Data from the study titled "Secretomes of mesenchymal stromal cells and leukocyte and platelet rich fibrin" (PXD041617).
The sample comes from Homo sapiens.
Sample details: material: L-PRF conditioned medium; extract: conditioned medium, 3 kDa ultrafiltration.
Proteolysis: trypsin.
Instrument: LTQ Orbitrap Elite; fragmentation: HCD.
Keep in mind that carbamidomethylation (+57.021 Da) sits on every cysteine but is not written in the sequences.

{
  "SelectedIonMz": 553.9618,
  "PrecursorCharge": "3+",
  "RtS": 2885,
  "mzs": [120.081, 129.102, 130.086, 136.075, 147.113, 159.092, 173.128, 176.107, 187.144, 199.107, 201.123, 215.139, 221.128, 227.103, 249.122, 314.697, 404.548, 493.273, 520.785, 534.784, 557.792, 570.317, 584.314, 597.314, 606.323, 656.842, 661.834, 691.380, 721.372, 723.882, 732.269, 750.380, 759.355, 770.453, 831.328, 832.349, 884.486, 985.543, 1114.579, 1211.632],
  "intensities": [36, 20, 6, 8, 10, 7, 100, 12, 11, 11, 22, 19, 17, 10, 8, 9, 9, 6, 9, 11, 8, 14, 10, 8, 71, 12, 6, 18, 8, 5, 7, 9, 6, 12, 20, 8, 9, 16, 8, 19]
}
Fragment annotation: y1 147.11 | y7 770.45 | y8 884.49 | y9 985.54 | y9++ 493.27 | y10 1114.58 | y10++ 557.79 | y11 1211.63 | y11++ 606.32 | y12++ 656.84 | b2 201.12 | y1-H2O 129.10 | y1-NH3 130.09 | y11-H2O++ 597.31 | y13-H2O++ 721.37 | a2 173.13 | internal-TP 199.11 | internal-FT-CO 221.13 | internal-PE 227.10 | internal-FT 249.12 | immonium F 120.08
Candidate sequences:
1. SIFTPETNPRAGLEK - very strong, 99%
Formula: C73H118N20O24
Monoisotopic mass: 1658.8628 Da
Mass error: +0.5 ppm
Intensity explained: 68%
Protein: Plasminogen (PLG, P00747)
Residues: 514-528
Observed mass: 1658.864 Da
Specificity: one end was not made by the enzyme
Stretches of unproven order: S1-I2, P9-E14